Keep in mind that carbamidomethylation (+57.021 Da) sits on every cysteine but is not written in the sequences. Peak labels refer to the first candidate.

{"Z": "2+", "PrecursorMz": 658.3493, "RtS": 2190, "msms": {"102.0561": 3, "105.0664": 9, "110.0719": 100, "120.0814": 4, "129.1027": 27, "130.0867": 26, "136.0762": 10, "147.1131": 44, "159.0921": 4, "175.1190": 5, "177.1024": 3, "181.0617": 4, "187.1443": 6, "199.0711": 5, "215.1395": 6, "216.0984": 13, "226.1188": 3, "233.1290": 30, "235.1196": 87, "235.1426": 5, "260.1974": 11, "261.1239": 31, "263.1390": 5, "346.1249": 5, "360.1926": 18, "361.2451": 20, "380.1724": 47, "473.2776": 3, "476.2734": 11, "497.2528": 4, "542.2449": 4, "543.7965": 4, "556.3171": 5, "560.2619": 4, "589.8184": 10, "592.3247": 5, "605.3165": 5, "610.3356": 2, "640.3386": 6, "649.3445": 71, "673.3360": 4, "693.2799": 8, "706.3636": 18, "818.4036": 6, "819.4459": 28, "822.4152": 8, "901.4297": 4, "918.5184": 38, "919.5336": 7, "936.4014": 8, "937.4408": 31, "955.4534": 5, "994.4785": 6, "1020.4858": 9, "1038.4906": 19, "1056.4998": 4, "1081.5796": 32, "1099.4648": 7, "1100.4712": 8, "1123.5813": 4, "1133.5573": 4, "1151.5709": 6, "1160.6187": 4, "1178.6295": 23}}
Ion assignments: y1 +K at 147.1131 | y2 +L at 260.1974 | y3 +T at 361.2451 | y4 +D at 476.2734 | y5 +E at 605.3165 | y6 +T at 706.3636 | y7 +L at 819.4459 | y8 +V at 918.5184 | y9 +Y at 1081.5796 | y10 +P at 1178.6295 | y10²⁺ at 589.8184 | b2 +HP at 235.1196 | b4 +YV at 497.2528 | b5 +L at 610.3356 | b8 +TED at 955.4534 | b9 +T at 1056.4998 | y1-H2O at 129.1027 | y1-NH3 at 130.0867 | y10-H2O at 1160.6187 | b3-H2O at 380.1724 | b5-H2O at 592.3247 | b7-H2O at 822.4152 | b8-H2O at 937.4408 | b9-H2O at 1038.4906 | b10-H2O at 1151.5709 | p-H2O²⁺ at 649.3445 | internal LT-CO at 187.1443 | internal LT at 215.1395 | internal PY-CO at 233.1290 | internal YV-CO at 235.1426 | internal PY at 261.1239 | internal YV at 263.1390 | internal TED at 346.1249 | internal PYV at 360.1926 | internal PYVL at 473.2776 | Imm-E at 102.0561 | Imm-H at 110.0719 | Imm-Y at 136.0762
Likeliest peptide: HPYVLTEDTLK
Assignment confidence: secure
Calculated monoisotopic mass: 1314.6820 Da
Precursor mass error: +1.6 ppm
Matched intensity: 84%
Bonds covered: 10 of 10
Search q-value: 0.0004
From protein: Collagen alpha-3(VI) chain (COL6A3, P12111)
Protein positions: 1921-1931
Taxon: Homo sapiens
Neutral mass: 1314.684 Da
Order not fixed by the main ion series: none

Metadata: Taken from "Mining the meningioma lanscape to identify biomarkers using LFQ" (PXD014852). The biological material was derived from Homo sapiens. Sample details: material: brain tumor tissue; clinical group: meningioma. Digestion was done with trypsin. Instrument: Q Exactive, HCD.